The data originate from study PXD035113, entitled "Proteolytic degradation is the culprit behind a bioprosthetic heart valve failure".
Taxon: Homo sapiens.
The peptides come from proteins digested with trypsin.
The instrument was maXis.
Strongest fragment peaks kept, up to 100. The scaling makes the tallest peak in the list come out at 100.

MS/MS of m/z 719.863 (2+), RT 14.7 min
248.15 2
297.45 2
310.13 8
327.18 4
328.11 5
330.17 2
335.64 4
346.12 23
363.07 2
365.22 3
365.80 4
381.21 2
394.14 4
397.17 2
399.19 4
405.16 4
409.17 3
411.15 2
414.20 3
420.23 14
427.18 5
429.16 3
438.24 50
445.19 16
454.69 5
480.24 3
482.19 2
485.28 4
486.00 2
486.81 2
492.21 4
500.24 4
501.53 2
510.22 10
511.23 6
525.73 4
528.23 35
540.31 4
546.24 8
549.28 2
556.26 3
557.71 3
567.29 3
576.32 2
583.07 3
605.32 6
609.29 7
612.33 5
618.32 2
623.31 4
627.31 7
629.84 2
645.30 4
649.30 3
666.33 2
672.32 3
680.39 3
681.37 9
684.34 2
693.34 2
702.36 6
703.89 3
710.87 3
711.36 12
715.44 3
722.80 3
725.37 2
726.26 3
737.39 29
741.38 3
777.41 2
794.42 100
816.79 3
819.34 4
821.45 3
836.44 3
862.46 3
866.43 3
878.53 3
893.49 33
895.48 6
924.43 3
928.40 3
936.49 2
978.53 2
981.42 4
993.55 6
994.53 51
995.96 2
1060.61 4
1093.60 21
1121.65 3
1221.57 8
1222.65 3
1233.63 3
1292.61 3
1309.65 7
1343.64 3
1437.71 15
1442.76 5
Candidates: {"ESEVTVGGLEPGHK": "near certain, 99%"}
Chemical formula: C61H99N17O23
Monoisotopic mass: 1437.7100 Da
Intensity explained: 58%
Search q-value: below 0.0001
Source protein: Tenascin-X (TNXB, P22105)
Position in protein: 1422-1435
Protein's organism: Homo sapiens
Stretches of unproven order: G8-L9, P11-H13
Explained peaks: 328.11 = b3-H2O, 346.12 = b3, 420.23 = y4-H2O, 427.18 = b4-H2O, 438.24 = y4, 445.19 = b4, 528.23 = b5-H2O, 546.24 = b5, 549.28 = y5-H2O, 567.29 = y5, 627.31 = b6-H2O, 645.30 = b6, 710.87 = parent-H2O^2, 737.39 = y7, 794.42 = y8, 893.49 = y9, 994.53 = y10, 1093.60 = y11, 1222.65 = y12, 1292.61 = b13, 1309.65 = y13